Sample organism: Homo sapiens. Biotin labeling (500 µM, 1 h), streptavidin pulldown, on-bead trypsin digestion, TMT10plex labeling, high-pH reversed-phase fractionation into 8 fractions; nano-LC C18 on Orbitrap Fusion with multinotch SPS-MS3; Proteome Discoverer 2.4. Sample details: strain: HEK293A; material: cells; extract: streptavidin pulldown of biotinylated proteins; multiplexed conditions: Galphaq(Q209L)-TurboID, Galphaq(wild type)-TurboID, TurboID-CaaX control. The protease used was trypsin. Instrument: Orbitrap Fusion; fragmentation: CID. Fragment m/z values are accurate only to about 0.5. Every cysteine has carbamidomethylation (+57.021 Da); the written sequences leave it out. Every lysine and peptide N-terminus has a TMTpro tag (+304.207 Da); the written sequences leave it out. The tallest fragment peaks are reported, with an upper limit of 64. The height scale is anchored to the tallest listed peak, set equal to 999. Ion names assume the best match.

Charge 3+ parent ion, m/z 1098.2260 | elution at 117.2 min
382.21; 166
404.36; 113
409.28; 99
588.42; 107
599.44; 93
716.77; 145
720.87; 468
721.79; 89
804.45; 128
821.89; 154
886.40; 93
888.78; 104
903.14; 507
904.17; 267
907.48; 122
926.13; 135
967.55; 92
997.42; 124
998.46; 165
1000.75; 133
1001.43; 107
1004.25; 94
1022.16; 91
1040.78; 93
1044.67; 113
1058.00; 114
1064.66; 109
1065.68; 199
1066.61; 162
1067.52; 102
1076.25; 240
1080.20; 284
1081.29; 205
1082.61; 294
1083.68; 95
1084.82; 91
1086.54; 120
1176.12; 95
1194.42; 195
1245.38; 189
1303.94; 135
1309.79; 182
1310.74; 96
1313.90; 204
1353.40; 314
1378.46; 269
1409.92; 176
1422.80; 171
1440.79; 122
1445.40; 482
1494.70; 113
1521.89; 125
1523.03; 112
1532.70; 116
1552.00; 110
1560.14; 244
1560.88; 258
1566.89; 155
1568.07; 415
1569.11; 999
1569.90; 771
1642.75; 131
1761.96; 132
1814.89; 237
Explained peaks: 599.44 y7++, 1440.79 y9+, 720.87 y9++, 1642.75 y11+, 821.89 y11++, 886.40 y12++, 1245.38 y18++, 1353.40 y20++, 1409.92 y21++, 1445.40 y22++, 404.36 b1+, 588.42 b3+, 804.45 b5+, 967.55 b6+, 1082.61 b7+, 1422.80 b10+, 1521.89 b11+, 1313.90 b20++, 1378.46 b21++, 1064.66 b7-H2O+, 1309.79 b9+ or y19++, 1523.03 b11+ isotope
Call: VALSEYDQVLVESDNENRMEESK (confidence 0.99)
Monoisotopic mass: 3291.6426 Da
Error: +4.1 ppm
Bonds covered: 13 of 22
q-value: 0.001
Stretches of unproven order: S4-E5, Q8-L10, S13-D14, N15-E16, N17-E20, S22-K23